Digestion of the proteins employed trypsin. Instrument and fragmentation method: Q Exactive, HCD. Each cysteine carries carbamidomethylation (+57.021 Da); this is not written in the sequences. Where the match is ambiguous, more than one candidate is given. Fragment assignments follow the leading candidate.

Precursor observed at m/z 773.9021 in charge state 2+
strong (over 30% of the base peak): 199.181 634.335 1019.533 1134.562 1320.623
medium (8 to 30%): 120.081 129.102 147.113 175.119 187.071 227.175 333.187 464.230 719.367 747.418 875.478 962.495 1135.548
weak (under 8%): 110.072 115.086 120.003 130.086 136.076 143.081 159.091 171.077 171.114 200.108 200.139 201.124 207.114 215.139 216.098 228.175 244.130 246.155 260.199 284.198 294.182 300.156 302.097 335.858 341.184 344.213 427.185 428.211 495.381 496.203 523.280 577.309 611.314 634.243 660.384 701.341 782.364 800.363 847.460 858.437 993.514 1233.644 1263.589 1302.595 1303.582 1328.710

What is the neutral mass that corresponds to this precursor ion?
The neutral mass is 1545.790 Da, from (m/z − 1.00728) × 2.

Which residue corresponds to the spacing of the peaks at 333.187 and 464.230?
Spacing 131.043 -> methionine (M), residue mass 131.040.

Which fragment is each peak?
y1 +R 175.119
y2 +A 246.155
y3 +S 333.187
y4 +M 464.230
y5 +I 577.309
y6 +G 634.335
y7 +L 747.418
y8 +Q 875.478
y9 +S 962.495
y10 +G 1019.533
y11 +D 1134.562
y12 +E 1263.589
y13 +G 1320.623
b2 +LI 227.175
b3 +G 284.198
b8 800.363
y8-17 858.437
y13-18 1302.595
y13-17 1303.582
b8-18 782.364
a2 199.181
internal IG 171.114
internal GE 187.071
internal SQ 216.098
internal IGE 300.156
internal GED 302.097

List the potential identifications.
* LIGEDGSQLGIMSAR 0.99

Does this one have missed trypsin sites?
No missed cleavages.

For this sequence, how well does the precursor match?
Calculated m/z 773.8983 implies an error of +4.9 ppm.